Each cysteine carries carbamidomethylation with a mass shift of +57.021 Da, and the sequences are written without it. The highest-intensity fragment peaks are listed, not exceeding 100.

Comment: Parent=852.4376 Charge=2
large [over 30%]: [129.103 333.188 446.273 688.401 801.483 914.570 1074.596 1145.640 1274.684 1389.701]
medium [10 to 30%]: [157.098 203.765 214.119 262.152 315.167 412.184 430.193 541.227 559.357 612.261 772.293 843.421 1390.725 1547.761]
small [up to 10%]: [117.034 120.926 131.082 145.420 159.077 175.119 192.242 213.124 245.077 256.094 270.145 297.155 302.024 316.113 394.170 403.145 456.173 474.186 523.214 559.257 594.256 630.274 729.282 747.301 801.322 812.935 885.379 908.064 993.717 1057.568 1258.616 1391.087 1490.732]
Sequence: GVGTDEACLIEILASR
Probability correct: 99%
Mods: only the fixed ones
Elemental formula: C71H122N20O26S
Monoisotopic mass: 1702.8560 Da
Error: +2.7 ppm
Protein match: Annexin A11 (ANXA11, P50995)
Measured neutral mass: 1702.861 Da
Fragment matches: 175.119 [y1 +R], 262.152 [y2 +S], 333.188 [y3 +A], 446.273 [y4 +L], 559.357 [y5 +I], 688.401 [y6 +E], 801.483 [y7 +I], 914.570 [y8 +L], 1074.596 [y9 +C], 1145.640 [y10 +A], 1274.684 [y11 +E], 1389.701 [y12 +D], 1547.761 [y14 +GT], 157.098 [b2 +GV], 214.119 [b3 +G], 315.167 [b4 +T], 430.193 [b5 +D], 630.274 [b7 +EA], 1057.568 [y9-NH3], 297.155 [b4-H2O], 412.184 [b5-H2O], 541.227 [b6-H2O], 612.261 [b7-H2O], 772.293 [b8-H2O], 885.379 [b9-H2O], 129.103 [a2], 131.082 [internal GT-CO], 159.077 [internal GT], 245.077 [internal DE], 316.113 [internal DEA], 403.145 [internal GTDE]

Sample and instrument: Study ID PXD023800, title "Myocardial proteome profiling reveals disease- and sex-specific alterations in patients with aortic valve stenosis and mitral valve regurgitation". Sample from Homo sapiens. The proteins were cleaved with trypsin. Fragmentation | HCD.